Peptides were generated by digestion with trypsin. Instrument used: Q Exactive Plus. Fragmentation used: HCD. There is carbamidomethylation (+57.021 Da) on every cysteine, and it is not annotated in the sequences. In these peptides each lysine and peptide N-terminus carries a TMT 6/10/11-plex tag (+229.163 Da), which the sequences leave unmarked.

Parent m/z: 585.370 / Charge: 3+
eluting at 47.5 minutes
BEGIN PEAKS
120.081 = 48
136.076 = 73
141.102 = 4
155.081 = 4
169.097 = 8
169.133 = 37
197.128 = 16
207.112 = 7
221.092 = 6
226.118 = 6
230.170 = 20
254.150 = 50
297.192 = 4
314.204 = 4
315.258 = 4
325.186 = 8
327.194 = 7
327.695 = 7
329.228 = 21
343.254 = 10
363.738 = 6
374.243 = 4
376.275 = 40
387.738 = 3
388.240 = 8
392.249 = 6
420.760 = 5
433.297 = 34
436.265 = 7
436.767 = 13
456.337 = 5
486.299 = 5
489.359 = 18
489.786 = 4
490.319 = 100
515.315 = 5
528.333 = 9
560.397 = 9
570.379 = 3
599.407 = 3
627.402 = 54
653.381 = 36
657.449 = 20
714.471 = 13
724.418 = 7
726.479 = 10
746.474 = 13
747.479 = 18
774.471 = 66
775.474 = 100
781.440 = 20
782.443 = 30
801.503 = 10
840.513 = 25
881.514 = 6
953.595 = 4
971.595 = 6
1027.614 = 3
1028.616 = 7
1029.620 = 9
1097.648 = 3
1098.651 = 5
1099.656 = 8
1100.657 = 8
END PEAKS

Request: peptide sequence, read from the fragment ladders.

The 3+ precursor ion, m/z 585.370, has neutral mass 1753.088 Da.

y series read C-terminus first; origin at water plus a proton (19.018):
y1 376.275: +357.257 = K(+229.16)
y2 489.359: +113.084 = L/I
y3 560.397: +71.038 = A
y4 657.449: +97.052 = P
y5 714.471: +57.022 = G
y6 801.503: +87.032 = S
MH+ exceeds the last y ion by 952.59, corresponding to a stretch of undetermined residues

b ladder from the N-terminus, baseline proton = 1.007:
b1 343.254: +342.247 = L/I with the terminal +229.16
b3 528.333: +185.079 = a gap that may be A + N, or G + Q (this step gives no order)
b4 627.402: +99.069 = V
b ion 840.513: +213.111 = a gap that may be G + R, or N + V (this step gives no order)
b ion 953.595: +113.082 = L/I
b ion 1097.648: +144.053 = a gap that may be G + S (this step gives no order)

Combined: L[gap 185.079]V[gap 213.111]LSGPALK. These steps give only the mass of each gap. Leu and Ile weigh the same, so both are written L.

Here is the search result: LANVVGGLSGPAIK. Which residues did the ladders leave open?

The gap of 185.079 is AN, calculated 185.080.
The gap of 213.111 is VGG, calculated 213.111.
Total: 1753.087 Da calculated, 1753.088 Da from the precursor.

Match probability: 0.99
Marked peaks: {"226.12": "int(GPA)", "230.17": "whole tag", "315.26": "a1", "329.23": "y4^2", "343.25": "b1", "376.28": "y1", "392.25": "y6-H2O^2", "489.36": "y2", "528.33": "b3", "560.40": "y3", "599.41": "a4", "627.40": "b4", "657.45": "y4", "714.47": "y5", "801.50": "y6", "840.51": "b7", "953.60": "b8", "1097.65": "b10"}